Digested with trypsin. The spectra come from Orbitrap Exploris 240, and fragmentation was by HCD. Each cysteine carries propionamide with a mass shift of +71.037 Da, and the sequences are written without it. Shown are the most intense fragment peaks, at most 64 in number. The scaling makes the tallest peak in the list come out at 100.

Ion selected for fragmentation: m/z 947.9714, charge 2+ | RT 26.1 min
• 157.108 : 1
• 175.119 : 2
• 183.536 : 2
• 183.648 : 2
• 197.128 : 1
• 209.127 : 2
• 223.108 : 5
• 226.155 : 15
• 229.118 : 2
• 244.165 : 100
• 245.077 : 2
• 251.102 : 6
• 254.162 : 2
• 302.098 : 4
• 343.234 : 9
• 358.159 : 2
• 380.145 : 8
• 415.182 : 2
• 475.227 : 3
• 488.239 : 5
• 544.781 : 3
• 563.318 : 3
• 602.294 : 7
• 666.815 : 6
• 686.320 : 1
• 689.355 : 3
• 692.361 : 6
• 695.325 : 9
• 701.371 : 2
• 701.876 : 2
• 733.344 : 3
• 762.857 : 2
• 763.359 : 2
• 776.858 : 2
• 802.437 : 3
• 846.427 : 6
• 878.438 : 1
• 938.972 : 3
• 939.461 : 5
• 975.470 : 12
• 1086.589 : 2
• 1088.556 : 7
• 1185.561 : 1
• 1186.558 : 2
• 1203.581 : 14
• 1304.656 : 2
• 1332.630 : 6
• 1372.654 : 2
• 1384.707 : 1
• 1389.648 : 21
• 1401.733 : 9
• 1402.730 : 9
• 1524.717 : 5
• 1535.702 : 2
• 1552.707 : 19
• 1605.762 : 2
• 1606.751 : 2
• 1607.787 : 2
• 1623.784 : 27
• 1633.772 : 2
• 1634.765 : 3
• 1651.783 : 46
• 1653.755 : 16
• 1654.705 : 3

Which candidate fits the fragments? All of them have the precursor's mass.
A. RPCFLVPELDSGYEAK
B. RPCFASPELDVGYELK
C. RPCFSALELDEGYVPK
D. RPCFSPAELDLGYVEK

C
Matched b and y ions: 1 for A, 2 for B, 20 for C and 1 for D.

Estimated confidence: near certain
Matched peaks: internal-VP at 197.128, y2-H2O+ at 226.155, internal-LD at 229.118, y2+ at 244.165, internal-DE at 245.077, b2+ at 254.162, internal-DEG at 302.098, y3+ at 343.234, internal-ELD at 358.159, internal-LDEG at 415.182, b8++ at 488.239, b9++ at 544.781, y5+ at 563.318, b10++ at 602.294, b11++ at 666.815, b12-H2O++ at 686.320, y6+ at 692.361, b12++ at 695.325, b6+ at 733.344, b13++ at 776.858, b7+ at 846.427, prec-H2O++ at 938.972, prec-NH3++ at 939.461, b8+ at 975.470, b9+ at 1088.556, b10-H2O+ at 1185.561, b10-NH3+ at 1186.558, b10+ at 1203.581, b11+ at 1332.630, b12+ at 1389.648, a13+ at 1524.717, b13+ at 1552.707, y14-H2O+ at 1623.784, b14-H2O+ at 1633.772, b14-NH3+ at 1634.765, b14+ at 1651.783